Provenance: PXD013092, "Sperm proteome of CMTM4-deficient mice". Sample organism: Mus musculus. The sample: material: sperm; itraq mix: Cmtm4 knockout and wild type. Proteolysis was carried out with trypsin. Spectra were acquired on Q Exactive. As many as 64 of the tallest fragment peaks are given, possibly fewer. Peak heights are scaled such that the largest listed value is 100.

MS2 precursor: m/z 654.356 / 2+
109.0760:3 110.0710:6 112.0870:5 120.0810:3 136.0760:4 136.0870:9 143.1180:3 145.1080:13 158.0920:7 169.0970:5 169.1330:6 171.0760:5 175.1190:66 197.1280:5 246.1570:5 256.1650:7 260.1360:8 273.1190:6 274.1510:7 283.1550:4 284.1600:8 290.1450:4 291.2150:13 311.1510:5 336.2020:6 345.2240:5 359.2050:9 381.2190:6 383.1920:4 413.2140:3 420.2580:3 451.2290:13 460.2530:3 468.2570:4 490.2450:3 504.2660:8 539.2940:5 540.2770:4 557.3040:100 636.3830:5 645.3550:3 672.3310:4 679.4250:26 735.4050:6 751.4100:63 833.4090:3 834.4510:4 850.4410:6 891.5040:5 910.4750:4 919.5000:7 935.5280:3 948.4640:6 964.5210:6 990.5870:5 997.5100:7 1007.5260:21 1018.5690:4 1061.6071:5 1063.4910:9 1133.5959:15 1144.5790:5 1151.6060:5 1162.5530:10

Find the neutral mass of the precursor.
Taking the proton mass 1.00728 off the m/z and then multiplying by 2 gives 1306.697 Da.

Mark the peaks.
112.0870 [imm R-NH3], 158.0920 [y1-NH3], 169.0970 [int(PA)], 169.1330 [int(PV-CO)], 171.0760 [b2], 175.1190 [y1], 197.1280 [int(PV)], 256.1650 [a3], 273.1190 [y2-NH3], 284.1600 [b3], 290.1450 [y2], 383.1920 [int(DPAV)], 460.2530 [y4], 468.2570 [int(PVRD)], 504.2660 [y9-NH3++], 539.2940 [y5-H2O], 540.2770 [y5-NH3], 557.3040 [y5], 636.3830 [b6], 645.3550 [precursor-H2O++], 672.3310 [y6], 751.4100 [b7], 891.5040 [a9], 910.4750 [y8-NH3], 919.5000 [b9], 1007.5260 [y9-NH3], 1018.5690 [b10], 1133.5959 [b11]

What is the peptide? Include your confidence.
[Acetyl]-AGLPVRDPAVDR [confident, 99%]